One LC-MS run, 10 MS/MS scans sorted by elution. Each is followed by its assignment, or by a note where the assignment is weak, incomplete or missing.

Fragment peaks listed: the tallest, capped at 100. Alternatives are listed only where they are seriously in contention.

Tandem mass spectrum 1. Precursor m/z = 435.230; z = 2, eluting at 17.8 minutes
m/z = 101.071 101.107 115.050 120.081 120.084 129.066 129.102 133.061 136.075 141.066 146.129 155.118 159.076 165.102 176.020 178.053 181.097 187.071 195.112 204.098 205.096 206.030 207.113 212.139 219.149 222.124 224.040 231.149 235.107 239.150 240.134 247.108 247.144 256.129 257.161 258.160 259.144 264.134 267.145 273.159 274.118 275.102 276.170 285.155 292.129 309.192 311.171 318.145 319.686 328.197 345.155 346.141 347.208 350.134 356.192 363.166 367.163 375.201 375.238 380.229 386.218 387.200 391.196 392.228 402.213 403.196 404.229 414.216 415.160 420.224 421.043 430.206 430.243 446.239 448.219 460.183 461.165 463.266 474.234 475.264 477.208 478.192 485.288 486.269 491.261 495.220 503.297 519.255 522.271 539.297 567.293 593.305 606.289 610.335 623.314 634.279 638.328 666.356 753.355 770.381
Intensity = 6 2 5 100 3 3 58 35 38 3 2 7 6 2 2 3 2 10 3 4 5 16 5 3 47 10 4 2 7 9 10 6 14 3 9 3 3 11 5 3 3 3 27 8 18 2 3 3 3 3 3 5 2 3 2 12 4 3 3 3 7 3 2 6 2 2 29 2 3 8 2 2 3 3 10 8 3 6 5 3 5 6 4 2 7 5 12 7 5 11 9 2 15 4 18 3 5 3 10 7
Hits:
1. VFKQYAN: 0.99
Marked peaks: 133.061 y1 +N; 204.098 y2 +A; 367.163 y3 +Y; 495.220 y4 +Q; 623.314 y5 +K; 770.381 y6 +F; 247.144 b2 +VF; 375.238 b3 +K; 503.297 b4 +Q; 666.356 b5 +Y; 115.050 y1-H2O; 187.071 y2-NH3; 350.134 y3-NH3; 477.208 y4-H2O; 478.192 y4-NH3; 606.289 y5-NH3; 753.355 y6-NH3; 485.288 b4-H2O; 486.269 b4-NH3; 219.149 a2; 207.113 internal YA-CO; 235.107 internal YA; 257.161 internal KQ; 264.134 internal QY-CO; 276.170 internal FK; 292.129 internal QY; 363.166 internal QYA; 404.229 internal FKQ; 420.224 internal KQY; 491.261 internal KQYA; 567.293 internal FKQY; 101.071 Imm-Q; 101.107 Imm-K; 120.081 Imm-F; 136.075 Imm-Y

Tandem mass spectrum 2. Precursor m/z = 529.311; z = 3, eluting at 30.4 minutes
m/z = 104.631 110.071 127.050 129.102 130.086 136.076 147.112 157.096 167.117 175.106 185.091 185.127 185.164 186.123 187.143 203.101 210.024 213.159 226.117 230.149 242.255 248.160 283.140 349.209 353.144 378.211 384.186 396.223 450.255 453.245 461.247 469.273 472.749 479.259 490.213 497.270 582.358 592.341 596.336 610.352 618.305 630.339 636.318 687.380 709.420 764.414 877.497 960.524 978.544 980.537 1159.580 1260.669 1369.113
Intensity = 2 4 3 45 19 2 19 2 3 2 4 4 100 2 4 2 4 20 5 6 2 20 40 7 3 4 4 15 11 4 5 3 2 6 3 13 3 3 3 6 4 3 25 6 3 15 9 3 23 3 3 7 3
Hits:
1. LVIN[Ammonia-loss]GKTLKGETTTK: 0.70
Marked peaks: 147.112 y1 +K; 248.160 y2 +T; 349.209 y3 +T; 175.106 y3++; 450.255 y4 +T; 636.318 y6 +GE; 764.414 y7 +K; 877.497 y8 +L; 978.544 y9 +T; 1260.669 y12 +N[Ammonia-loss]GK; 687.380 y13++ +I; 213.159 b2 +LV; 709.420 b7; 129.102 y1-H2O; 130.086 y1-NH3; 230.149 y2-H2O; 618.305 y6-H2O; 960.524 y9-H2O; 610.352 b12-H2O++; 185.164 a2; 185.091 internal TT-H2O; 186.123 internal GK; 203.101 internal TT; 283.140 internal N[Ammonia-loss]GK; 384.186 internal N[Ammonia-loss]GKT; 396.223 internal IN[Ammonia-loss]GK

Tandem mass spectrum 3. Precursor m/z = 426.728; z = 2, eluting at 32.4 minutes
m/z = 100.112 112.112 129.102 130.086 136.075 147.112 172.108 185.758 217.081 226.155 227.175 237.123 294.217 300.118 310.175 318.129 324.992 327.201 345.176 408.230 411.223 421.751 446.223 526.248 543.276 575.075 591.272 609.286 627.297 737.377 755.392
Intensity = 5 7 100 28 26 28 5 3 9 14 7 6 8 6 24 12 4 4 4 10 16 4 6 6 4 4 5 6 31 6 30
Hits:
1. PKTDTYK: 0.99
Marked peaks: 147.112 y1 +K; 310.175 y2 +Y; 411.223 y3 +T; 526.248 y4 +D; 627.297 y5 +T; 755.392 y6 +K; 226.155 b2 +PK; 327.201 b3 +T; 543.276 b5 +DT; 129.102 y1-H2O; 130.086 y1-NH3; 609.286 y5-H2O; 737.377 y6-H2O; 217.081 internal TD; 300.118 internal TDT-H2O; 318.129 internal TDT; 345.176 internal KTD; 446.223 internal KTDT; 136.075 Imm-Y

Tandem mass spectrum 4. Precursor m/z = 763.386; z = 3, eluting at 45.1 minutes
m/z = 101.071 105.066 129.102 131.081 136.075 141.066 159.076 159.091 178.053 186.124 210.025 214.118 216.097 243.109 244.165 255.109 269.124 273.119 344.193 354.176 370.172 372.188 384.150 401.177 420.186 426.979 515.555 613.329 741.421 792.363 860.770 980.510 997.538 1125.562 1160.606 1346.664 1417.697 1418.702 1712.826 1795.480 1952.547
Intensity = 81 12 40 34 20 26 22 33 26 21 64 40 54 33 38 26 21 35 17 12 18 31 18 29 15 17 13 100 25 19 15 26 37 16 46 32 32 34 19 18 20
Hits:
1. ASQD[Dehydrated]VSTTVAWYQQKPGQSPK: 0.70
2. AS[Dehydrated]QDVSTTVAWYQQKPGQSPK: 0.05
Same sequence; the site is what is uncertain.
Marked peaks (first sequence): 244.165 y2 +PK; 613.329 y6; 741.421 y7 +K; 997.538 y9 +QQ; 1160.606 y10 +Y; 159.076 b2 +AS; 384.150 b4 +QD[Dehydrated]; 129.102 y1-H2O; 980.510 y9-NH3; 141.066 b2-H2O; 269.124 b3-H2O; 131.081 a2; 216.097 internal SQ; 255.109 internal GQS-H2O; 273.119 internal GQS; 370.172 internal PGQS; 420.186 internal YQQ; 101.071 Imm-Q; 136.075 Imm-Y; 159.091 Imm-W

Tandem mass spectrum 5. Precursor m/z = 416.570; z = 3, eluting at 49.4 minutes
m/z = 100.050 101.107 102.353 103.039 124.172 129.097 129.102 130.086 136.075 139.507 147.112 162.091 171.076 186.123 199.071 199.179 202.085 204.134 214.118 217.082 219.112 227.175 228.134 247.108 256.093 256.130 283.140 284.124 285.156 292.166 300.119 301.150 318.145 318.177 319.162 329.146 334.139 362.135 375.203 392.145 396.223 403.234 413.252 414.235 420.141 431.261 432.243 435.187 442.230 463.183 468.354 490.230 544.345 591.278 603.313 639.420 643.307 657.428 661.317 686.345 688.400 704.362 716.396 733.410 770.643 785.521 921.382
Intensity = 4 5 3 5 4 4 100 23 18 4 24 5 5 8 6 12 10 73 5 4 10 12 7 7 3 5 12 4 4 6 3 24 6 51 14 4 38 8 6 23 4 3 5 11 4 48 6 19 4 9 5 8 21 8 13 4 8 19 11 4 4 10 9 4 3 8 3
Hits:
1. TDT[Dehydrated]YKLILNGK: 0.45
2. TD[Dehydrated]TYKLILNGK: 0.25
3. T[Dehydrated]DTYKLILNGK: 0.15
Same sequence; the site is what is uncertain.
Marked peaks (first sequence): 147.112 y1 +K; 204.134 y2 +G; 318.177 y3 +N; 431.261 y4 +L; 544.345 y5 +I; 657.428 y6 +L; 785.521 y7 +K; 217.082 b2 +TD; 300.119 b3 +T[Dehydrated]; 463.183 b4 +Y; 591.278 b5 +K; 704.362 b6 +L; 129.102 y1-H2O; 130.086 y1-NH3; 186.123 y2-H2O; 301.150 y3-NH3; 413.252 y4-H2O; 414.235 y4-NH3; 199.071 b2-H2O; 686.345 b6-H2O; 435.187 a4; 199.179 internal LI-CO; 219.112 internal T[Dehydrated]Y-CO; 227.175 internal LI; 228.134 internal LN; 247.108 internal T[Dehydrated]Y; 285.156 internal LNG; 292.166 internal YK; 362.135 internal DT[Dehydrated]Y; 375.203 internal T[Dehydrated]YK; 468.354 internal KLIL; 490.230 internal DT[Dehydrated]YK; 101.107 Imm-K; 136.075 Imm-Y

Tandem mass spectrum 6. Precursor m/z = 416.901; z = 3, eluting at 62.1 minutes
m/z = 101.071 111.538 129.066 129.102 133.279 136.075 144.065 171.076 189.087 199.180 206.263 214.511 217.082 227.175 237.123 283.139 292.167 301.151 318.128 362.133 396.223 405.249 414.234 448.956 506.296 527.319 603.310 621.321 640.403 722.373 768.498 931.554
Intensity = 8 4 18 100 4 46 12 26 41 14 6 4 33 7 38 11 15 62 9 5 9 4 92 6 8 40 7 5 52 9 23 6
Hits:
1. TDTYKLILN[Ammonia-loss]GK: 0.75
Marked peaks: 301.151 y3 +N[Ammonia-loss]GK; 414.234 y4 +L; 527.319 y5 +I; 640.403 y6 +L; 768.498 y7 +K; 931.554 y8 +Y; 217.082 b2 +TD; 318.128 b3 +T; 722.373 b6 +YKL; 129.102 y1-H2O; 283.139 y3-H2O; 396.223 y4-H2O; 189.087 a2; 199.180 internal LI-CO; 227.175 internal LI; 292.167 internal YK; 405.249 internal YKL; 506.296 internal TYKL; 136.075 Imm-Y

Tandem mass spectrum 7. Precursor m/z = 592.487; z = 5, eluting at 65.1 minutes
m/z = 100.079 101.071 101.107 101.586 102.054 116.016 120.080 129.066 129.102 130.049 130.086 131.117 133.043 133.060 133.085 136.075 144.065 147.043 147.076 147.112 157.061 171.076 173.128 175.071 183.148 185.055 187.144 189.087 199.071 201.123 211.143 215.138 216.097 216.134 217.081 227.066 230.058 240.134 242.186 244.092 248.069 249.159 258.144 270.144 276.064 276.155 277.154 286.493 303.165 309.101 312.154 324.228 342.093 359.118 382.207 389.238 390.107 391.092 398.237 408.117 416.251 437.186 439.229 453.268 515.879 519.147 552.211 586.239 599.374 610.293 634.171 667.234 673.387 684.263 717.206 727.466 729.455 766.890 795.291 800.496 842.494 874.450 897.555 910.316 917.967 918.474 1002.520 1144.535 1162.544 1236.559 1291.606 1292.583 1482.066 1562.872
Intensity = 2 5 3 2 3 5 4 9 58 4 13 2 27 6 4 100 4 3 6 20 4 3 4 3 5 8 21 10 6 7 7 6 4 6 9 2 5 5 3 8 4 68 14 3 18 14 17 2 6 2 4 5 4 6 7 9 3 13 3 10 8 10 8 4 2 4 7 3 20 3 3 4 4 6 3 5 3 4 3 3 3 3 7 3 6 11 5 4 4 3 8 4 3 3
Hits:
1. YIC[Carbamidomethyl]DN[Deamidated]QDTISSKLKEC[Carbamidomethyl]C[Carbamidomethyl]DKPLLEK: 0.90
2. YIC[Carbamidomethyl]DNQ[Deamidated]DTISSKLKEC[Carbamidomethyl]C[Carbamidomethyl]DKPLLEK: 0.05
Same sequence; the site is what is uncertain.
Marked peaks (first sequence): 147.112 y1 +K; 276.155 y2 +E; 389.238 y3 +L; 599.374 y5 +PL; 727.466 y6 +K; 842.494 y7 +D; 1002.520 y8 +C[Carbamidomethyl]; 1162.544 y9 +C[Carbamidomethyl]; 1291.606 y10 +E; 766.890 y12++ +LK; 874.450 y14++ +SK; 917.967 y15++ +S; 277.154 b2 +YI; 437.186 b3 +C[Carbamidomethyl]; 552.211 b4 +D; 667.234 b5 +N[Deamidated]; 795.291 b6 +Q; 910.316 b7 +D; 129.102 y1-H2O; 130.086 y1-NH3; 258.144 y2-H2O; 1144.535 y9-H2O; 249.159 a2; 147.076 internal SS-CO; 157.061 internal SS-H2O; 173.128 internal IS-CO; 175.071 internal SS; 183.148 internal PL-CO; 187.144 internal TI-CO; 189.087 internal DT-CO; 199.071 internal DT-H2O; 201.123 internal IS; 211.143 internal PL; 215.138 internal TI; 216.097 internal N[Deamidated]Q-CO; 216.134 internal SK; 217.081 internal DT; 242.186 internal KL; 244.092 internal N[Deamidated]Q; 248.069 internal C[Carbamidomethyl]D-CO; 276.064 internal C[Carbamidomethyl]D; 303.165 internal SSK; 324.228 internal PLL; 359.118 internal DN[Deamidated]Q; 391.092 internal C[Carbamidomethyl]DN[Deamidated]; 416.251 internal ISSK; 453.268 internal PLLE; 519.147 internal C[Carbamidomethyl]DN[Deamidated]Q; 101.071 Imm-Q; 101.107 Imm-K; 102.054 Imm-E; 133.043 Imm-C(cam); 136.075 Imm-Y; 918.474 y15++ isotope

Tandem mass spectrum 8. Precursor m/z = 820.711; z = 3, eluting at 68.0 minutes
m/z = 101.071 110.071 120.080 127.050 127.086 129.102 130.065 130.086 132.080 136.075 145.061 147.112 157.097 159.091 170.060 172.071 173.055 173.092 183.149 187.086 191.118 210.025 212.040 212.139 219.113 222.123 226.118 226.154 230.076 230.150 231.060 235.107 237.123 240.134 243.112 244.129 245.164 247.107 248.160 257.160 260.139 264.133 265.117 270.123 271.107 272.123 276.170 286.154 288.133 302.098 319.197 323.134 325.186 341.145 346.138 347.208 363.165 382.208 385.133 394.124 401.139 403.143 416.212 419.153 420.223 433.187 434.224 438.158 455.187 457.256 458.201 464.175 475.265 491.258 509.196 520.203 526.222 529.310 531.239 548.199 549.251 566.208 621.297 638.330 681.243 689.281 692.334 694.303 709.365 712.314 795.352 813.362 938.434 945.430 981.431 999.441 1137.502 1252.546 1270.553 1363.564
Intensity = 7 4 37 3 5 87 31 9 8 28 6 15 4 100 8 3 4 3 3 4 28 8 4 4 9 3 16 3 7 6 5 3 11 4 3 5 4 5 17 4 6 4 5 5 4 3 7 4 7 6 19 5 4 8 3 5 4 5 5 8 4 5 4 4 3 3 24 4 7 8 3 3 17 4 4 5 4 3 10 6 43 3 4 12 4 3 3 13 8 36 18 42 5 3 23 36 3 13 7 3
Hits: unknown

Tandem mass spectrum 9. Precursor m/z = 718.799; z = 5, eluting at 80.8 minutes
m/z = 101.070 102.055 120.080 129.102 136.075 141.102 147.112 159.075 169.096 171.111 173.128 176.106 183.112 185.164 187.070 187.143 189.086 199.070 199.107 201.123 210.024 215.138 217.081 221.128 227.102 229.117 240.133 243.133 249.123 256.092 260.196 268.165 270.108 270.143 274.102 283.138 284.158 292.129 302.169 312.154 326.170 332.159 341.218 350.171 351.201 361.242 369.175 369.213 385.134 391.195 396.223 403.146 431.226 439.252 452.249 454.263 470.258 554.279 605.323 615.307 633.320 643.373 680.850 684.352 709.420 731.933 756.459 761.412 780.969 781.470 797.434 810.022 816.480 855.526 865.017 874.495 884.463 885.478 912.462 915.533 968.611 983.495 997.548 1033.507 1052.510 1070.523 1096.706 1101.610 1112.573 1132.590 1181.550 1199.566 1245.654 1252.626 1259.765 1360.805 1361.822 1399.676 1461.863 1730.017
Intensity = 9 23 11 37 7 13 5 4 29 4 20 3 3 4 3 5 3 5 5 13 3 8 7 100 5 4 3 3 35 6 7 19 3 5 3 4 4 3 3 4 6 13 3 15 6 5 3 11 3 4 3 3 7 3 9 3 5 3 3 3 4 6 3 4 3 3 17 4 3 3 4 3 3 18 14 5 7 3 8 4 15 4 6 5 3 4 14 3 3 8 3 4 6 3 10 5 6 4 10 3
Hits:
1. TFTVTEKPEVIDASELTPAVTTYKLVIN[Ammonia-loss]GKTLK: 0.70
Marked peaks: 147.112 y1 +K; 260.196 y2 +L; 361.242 y3 +T; 643.373 y6 +N[Ammonia-loss]GK; 756.459 y7 +I; 855.526 y8 +V; 968.611 y9 +L; 1096.706 y10 +K; 1259.765 y11 +Y; 1360.805 y12 +T; 1461.863 y13 +T; 780.969 y14++ +V; 816.480 y15++ +A; 865.017 y16++ +P; 915.533 y17++ +T; 249.123 b2 +TF; 350.171 b3 +T; 1033.507 b9; 1132.590 b10 +V; 1245.654 b11 +I; 680.850 b12++ +D; 129.102 y1-H2O; 332.159 b3-H2O; 431.226 b4-H2O; 221.128 a2; 141.102 internal PA-CO; 159.075 internal AS; 169.096 internal PA; 171.111 internal AV; 173.128 internal TV-CO; 183.112 internal TV-H2O; 187.070 internal DA; 187.143 internal LT-CO; 189.086 internal SE-CO; 199.070 internal SE-H2O; 199.107 internal TP; 201.123 internal TV; 215.138 internal LT; 217.081 internal SE; 227.102 internal PE; 229.117 internal EV; 243.133 internal EL; 256.092 internal DAS-H2O; 268.165 internal PAV; 270.143 internal TPA; 274.102 internal DAS; 283.138 internal N[Ammonia-loss]GK; 284.158 internal TVT-H2O; 302.169 internal TVT; 326.170 internal PEV; 369.213 internal TPAV; 396.223 internal IN[Ammonia-loss]GK; 403.146 internal DASE; 439.252 internal PEVI; 454.263 internal KPEV; 470.258 internal PAVTT; 554.279 internal PEVID; 633.320 internal PAVTTY; 102.055 Imm-E; 120.080 Imm-F; 136.075 Imm-Y; 781.470 y14++ isotope

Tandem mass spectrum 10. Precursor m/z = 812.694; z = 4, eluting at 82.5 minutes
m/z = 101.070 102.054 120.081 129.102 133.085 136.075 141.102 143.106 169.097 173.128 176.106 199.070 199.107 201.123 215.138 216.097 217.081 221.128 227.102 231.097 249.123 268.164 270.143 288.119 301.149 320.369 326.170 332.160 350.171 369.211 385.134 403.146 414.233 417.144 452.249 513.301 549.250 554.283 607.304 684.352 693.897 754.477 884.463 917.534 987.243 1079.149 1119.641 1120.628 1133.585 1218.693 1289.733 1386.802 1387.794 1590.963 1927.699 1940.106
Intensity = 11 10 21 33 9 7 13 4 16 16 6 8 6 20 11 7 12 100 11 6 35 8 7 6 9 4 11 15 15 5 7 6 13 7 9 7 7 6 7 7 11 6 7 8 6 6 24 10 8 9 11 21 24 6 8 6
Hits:
1. TFTVTEKPEVIDASELTPAVTTYKLVIN[Ammonia-loss]GK: 0.35
Marked peaks: 301.149 y3 +N[Ammonia-loss]GK; 414.233 y4 +I; 513.301 y5 +V; 754.477 y7 +KL; 917.534 y8 +Y; 1119.641 y10 +TT; 1218.693 y11 +V; 1289.733 y12 +A; 1386.802 y13 +P; 693.897 y13++; 249.123 b2 +TF; 350.171 b3 +T; 129.102 y1-H2O; 199.107 y4-NH3++; 332.160 b3-H2O; 221.128 a2; 141.102 internal PA-CO; 169.097 internal PA; 173.128 internal TV-CO; 199.070 internal SE-H2O; 201.123 internal TV; 215.138 internal LT; 217.081 internal SE; 227.102 internal PE; 231.097 internal TE; 268.164 internal PAV; 270.143 internal TPA; 288.119 internal ASE; 326.170 internal PEV; 369.211 internal TPAV; 403.146 internal DASE; 554.283 internal PEVID; 102.054 Imm-E; 120.081 Imm-F; 136.075 Imm-Y

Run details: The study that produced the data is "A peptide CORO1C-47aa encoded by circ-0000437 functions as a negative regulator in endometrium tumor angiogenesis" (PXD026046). The sample material stems from Homo sapiens. Proteins bound to the tagged peptide were pulled down from two endometrial cancer cell lines with anti-HA antibody and compared with IgG control pull-downs to find interaction partners. Cleaved with trypsin. Data were collected with HCD fragmentation on LTQ Orbitrap Elite.